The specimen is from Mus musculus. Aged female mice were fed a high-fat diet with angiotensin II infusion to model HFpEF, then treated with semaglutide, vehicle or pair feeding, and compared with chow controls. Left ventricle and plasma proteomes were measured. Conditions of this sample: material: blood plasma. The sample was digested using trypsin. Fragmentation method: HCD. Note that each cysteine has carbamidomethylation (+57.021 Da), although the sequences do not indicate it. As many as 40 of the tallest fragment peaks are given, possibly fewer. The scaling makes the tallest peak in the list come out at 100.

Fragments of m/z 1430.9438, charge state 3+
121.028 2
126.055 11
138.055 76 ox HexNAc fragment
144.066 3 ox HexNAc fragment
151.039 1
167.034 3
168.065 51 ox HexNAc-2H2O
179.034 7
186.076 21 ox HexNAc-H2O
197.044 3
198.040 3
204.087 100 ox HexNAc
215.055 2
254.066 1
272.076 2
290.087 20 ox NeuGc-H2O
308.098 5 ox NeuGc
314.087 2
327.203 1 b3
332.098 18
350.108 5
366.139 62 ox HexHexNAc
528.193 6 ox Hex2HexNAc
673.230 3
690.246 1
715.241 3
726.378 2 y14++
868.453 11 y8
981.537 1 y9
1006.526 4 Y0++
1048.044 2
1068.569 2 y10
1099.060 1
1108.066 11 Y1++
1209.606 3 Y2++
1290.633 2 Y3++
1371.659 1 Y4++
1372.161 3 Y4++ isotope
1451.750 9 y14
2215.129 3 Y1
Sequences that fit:
1) VN[+2277.7888]LSFPSAQSLPASDTHLK with an M+1 precursor [fairly high]
Modified residues: an N-glycan of composition HexNAc5Hex4NeuGc2 on N2; Monoisotopic mass: 4288.8263 Da; Intensity explained: 85%; Bond coverage: 5 of 18; From protein: Pregnancy zone protein (Pzp, Q61838); Protein's organism: Mus musculus; Stretches of unproven order: V1-L3, S4-F5, P6-Q9, P12-K19